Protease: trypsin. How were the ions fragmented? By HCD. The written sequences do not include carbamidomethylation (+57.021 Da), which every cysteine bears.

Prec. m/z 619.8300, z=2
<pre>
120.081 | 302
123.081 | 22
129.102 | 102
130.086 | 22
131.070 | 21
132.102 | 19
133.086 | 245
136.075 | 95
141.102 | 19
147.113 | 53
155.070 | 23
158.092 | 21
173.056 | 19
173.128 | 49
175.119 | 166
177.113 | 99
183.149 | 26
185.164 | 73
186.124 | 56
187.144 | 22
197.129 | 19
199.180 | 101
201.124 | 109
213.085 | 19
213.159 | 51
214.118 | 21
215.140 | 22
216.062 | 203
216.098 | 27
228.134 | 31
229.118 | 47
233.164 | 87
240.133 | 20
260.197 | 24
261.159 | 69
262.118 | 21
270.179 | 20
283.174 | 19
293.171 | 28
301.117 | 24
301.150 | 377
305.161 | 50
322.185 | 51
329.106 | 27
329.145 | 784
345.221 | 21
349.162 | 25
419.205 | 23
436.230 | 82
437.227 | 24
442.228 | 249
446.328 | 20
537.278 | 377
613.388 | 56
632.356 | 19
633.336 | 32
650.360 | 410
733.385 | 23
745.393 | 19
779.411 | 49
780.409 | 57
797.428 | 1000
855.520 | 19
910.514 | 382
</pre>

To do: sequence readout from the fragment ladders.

The precursor is at m/z 619.8300, its charge is 2+, and its neutral mass is 1237.645 Da.

y ladder from the C-terminus, baseline water + proton = 19.018:
y1 175.119: +156.101 = R
y2 322.185: +147.066 = F
y3 436.230: +114.045 = N
y4 537.278: +101.048 = T
y5 650.360: +113.082 = L/I
y6 797.428: +147.068 = F
y7 910.514: +113.086 = L/I
Beyond the last y ion, up to the whole peptide (MH+): 328.14 = a gap, left open

b ladder, starting at 1.007 for a proton, read from the N-terminus:
b 216.062: +215.055 = a gap, left open
b 329.145: +113.083 = L/I
b 442.228: +113.083 = L/I

Sequence with mass gaps: {215.055}LLFLTNFR. Mass does not tell L from I, so L stands for either.

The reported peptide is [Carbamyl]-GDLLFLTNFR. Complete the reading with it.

The gap of 215.055 is [Carbamyl]-GD, calculated 215.054.
Whole peptide: calculated 1237.646 Da, measured 1237.645.

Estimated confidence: 0.99
Fragment matches: immonium F (120.081); y(1)-NH3 (158.092); y(1) (175.119); int LT-CO (187.144); int LT-H2O (197.129); int DL-CO (201.124); int LT (215.140); b(2) (216.062); int TN (216.098); int DL (229.118); int LF-CO (233.164); int LF (261.159); int NF (262.118); a(3) (301.150); y(2)-NH3 (305.161); y(2) (322.185); b(3) (329.145); y(3)-NH3 (419.205); y(3) (436.230); b(4) (442.228); y(4) (537.278); y(5)-H2O (632.356); y(5)-NH3 (633.336); y(5) (650.360); y(6)-H2O (779.411); y(6)-NH3 (780.409); y(6) (797.428); y(7) (910.514)